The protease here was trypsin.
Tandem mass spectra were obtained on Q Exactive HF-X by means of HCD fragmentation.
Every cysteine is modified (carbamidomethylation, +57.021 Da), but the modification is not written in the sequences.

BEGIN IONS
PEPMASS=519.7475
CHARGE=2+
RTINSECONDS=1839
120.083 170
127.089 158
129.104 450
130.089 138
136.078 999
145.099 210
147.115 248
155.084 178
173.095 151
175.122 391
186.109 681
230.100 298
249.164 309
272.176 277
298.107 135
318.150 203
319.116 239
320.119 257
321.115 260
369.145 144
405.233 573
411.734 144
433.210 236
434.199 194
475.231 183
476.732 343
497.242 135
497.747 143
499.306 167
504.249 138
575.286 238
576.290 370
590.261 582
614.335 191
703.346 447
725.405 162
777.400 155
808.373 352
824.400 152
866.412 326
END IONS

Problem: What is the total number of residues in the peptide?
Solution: 8 amino acid residues.

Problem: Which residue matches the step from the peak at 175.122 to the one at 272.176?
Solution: The gap comes to 97.054. The residue that fits is proline (P), residue mass 97.053.

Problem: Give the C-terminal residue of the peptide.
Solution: R (arginine).

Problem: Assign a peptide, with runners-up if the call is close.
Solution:
  M[+15.9949]NYDQVPR (0.99)

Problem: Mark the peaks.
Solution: [(136.078, "Y immonium"), (175.122, "y_1"), (272.176, "y_2"), (499.306, "y_4"), (614.335, "y_5"), (777.400, "y_6")]

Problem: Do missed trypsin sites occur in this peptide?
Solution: It has none.